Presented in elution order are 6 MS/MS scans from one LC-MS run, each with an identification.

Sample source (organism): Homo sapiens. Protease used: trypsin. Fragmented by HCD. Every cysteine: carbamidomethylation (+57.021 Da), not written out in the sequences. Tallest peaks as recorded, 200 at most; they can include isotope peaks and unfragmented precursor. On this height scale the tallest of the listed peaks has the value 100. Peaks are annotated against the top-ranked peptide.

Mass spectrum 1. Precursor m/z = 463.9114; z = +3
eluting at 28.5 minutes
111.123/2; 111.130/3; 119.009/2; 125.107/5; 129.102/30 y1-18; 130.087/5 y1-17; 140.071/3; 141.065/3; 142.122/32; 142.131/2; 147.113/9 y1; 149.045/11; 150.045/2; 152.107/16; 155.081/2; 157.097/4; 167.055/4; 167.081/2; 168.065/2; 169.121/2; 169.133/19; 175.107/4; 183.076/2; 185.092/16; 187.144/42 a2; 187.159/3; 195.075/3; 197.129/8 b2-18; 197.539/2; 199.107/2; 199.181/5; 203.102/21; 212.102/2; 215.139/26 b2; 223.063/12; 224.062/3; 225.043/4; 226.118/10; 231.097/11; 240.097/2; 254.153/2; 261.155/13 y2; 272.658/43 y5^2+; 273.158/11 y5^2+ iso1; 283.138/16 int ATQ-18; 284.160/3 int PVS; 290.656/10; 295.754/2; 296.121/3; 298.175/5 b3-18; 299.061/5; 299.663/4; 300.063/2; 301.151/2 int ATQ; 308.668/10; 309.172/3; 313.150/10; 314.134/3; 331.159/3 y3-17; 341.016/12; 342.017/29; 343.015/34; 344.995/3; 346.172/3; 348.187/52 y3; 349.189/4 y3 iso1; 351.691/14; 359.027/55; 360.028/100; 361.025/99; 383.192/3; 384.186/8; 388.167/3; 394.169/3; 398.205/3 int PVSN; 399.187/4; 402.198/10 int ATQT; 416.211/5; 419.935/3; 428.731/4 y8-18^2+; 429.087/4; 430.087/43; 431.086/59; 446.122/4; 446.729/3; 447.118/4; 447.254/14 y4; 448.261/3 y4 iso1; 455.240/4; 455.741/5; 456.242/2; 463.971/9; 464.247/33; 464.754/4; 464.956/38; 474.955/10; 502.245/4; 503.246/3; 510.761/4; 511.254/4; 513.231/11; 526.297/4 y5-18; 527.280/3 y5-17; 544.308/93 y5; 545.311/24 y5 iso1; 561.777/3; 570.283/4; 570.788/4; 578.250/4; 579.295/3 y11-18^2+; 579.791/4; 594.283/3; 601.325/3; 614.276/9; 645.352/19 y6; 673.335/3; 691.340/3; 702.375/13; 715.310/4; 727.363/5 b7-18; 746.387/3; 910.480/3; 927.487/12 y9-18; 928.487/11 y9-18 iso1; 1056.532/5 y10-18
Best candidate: LTTEATQTPVSNK
Certainty: high
Monoisotopic mass: 1388.7147 Da; Precursor mass error: -1.7 ppm

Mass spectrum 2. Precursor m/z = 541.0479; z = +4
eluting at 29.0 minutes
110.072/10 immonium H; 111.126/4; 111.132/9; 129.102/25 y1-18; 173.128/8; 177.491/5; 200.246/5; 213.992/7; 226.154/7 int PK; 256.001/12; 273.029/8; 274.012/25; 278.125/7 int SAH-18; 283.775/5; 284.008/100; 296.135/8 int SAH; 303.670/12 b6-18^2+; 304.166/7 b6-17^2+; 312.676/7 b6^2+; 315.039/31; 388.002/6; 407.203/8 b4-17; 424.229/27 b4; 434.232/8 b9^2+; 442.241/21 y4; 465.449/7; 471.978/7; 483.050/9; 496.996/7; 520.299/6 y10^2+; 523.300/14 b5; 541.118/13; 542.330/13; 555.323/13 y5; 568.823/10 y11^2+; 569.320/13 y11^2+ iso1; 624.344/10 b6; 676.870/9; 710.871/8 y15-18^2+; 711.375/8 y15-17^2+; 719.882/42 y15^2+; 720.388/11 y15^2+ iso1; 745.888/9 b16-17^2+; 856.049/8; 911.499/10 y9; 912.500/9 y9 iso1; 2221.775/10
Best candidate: KSAHVTVSGGTPKGEAVLGTHK
Certainty: fairly high
Monoisotopic mass: 2160.1651 Da; Precursor mass error: -1.2 ppm

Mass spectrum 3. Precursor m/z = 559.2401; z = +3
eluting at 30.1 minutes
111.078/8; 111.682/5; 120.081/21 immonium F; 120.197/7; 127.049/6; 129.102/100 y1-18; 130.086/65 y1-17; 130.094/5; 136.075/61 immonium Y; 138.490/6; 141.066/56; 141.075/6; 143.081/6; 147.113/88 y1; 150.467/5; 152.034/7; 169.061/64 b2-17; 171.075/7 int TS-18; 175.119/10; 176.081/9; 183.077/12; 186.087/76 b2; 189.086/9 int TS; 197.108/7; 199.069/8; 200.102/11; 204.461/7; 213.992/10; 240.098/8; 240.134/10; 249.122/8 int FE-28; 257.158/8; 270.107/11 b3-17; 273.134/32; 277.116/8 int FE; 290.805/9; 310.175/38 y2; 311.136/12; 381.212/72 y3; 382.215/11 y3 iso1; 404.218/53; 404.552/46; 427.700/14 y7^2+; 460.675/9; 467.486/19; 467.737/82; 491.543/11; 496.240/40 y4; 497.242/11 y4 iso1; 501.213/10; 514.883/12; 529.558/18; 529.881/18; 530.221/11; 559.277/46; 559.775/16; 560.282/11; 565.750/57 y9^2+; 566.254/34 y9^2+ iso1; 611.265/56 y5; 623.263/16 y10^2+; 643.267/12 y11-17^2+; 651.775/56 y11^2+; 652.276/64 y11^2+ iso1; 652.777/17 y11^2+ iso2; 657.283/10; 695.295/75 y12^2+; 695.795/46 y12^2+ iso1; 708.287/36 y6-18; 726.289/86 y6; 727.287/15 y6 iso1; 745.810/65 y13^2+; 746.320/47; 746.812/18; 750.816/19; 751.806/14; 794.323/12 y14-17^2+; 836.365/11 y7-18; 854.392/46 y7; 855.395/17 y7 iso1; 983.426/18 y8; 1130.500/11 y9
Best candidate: ANTSGDFEKDDDAYK
Certainty: high
Monoisotopic mass: 1674.7009 Da; Precursor mass error: -1.5 ppm

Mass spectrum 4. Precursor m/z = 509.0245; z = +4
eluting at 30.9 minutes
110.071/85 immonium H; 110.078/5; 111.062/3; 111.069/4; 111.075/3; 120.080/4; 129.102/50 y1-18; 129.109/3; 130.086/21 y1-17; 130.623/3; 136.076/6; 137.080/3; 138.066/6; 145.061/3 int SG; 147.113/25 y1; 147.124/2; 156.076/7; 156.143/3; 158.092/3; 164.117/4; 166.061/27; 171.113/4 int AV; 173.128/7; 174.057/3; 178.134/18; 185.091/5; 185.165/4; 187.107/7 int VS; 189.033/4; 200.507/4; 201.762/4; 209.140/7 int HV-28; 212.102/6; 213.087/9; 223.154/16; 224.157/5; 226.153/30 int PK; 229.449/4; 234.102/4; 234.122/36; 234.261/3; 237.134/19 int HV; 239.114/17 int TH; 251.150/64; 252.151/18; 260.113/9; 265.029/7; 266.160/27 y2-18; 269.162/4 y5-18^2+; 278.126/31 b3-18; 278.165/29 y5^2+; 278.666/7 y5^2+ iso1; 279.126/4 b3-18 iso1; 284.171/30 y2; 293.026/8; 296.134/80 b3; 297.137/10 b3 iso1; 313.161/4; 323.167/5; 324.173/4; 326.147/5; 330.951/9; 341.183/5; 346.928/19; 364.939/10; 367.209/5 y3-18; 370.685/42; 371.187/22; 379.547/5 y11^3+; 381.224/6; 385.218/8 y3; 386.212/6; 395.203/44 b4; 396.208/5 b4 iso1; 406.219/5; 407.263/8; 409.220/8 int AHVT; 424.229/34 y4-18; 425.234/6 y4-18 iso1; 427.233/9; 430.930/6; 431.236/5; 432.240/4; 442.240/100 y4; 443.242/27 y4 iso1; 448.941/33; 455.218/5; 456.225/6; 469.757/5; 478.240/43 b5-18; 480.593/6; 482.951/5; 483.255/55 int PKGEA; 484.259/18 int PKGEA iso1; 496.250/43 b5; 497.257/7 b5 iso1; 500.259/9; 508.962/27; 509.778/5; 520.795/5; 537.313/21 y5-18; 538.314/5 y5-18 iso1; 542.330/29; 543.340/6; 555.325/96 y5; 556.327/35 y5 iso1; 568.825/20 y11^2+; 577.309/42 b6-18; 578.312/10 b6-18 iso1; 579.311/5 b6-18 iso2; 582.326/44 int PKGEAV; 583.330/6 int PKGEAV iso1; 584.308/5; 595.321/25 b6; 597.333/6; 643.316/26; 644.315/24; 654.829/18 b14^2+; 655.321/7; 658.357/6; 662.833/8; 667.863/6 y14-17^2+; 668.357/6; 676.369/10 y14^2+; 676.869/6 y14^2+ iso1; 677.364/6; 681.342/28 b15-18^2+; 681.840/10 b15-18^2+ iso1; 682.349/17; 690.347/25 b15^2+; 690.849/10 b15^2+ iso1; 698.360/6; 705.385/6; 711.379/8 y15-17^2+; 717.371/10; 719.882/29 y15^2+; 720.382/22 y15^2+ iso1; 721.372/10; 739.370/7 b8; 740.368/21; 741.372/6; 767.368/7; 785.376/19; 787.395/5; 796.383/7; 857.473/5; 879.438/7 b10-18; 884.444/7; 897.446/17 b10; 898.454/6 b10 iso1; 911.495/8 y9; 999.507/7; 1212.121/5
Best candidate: SAHVTVSGGTPKGEAVLGTHK
Certainty: high
Monoisotopic mass: 2032.0702 Da; Precursor mass error: -0.6 ppm

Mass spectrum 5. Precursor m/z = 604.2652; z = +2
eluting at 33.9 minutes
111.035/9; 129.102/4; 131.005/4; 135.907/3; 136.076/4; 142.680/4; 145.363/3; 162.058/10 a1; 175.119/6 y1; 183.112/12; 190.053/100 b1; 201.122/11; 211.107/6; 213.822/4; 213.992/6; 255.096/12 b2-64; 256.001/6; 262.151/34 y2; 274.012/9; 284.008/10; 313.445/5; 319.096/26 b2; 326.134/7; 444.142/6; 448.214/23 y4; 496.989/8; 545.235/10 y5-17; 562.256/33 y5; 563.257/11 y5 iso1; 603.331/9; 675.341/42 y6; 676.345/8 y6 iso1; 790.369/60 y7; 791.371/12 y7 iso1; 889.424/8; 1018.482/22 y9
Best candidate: (+42.01)-M(+15.99)EVDINGESR
Certainty: high
Monoisotopic mass: 1206.5187 Da; Precursor mass error: -2.3 ppm

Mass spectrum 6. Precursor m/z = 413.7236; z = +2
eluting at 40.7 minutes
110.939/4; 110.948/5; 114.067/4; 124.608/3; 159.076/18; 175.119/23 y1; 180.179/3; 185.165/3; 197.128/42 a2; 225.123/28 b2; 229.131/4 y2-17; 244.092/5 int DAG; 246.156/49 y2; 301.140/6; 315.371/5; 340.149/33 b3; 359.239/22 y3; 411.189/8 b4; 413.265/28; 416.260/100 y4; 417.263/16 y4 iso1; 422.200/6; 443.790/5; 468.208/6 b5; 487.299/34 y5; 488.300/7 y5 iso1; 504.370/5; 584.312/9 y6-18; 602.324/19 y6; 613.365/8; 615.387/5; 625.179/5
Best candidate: (-17.03)-QLDAGLAR
Certainty: high
Monoisotopic mass: 825.4345 Da; Precursor mass error: -2.2 ppm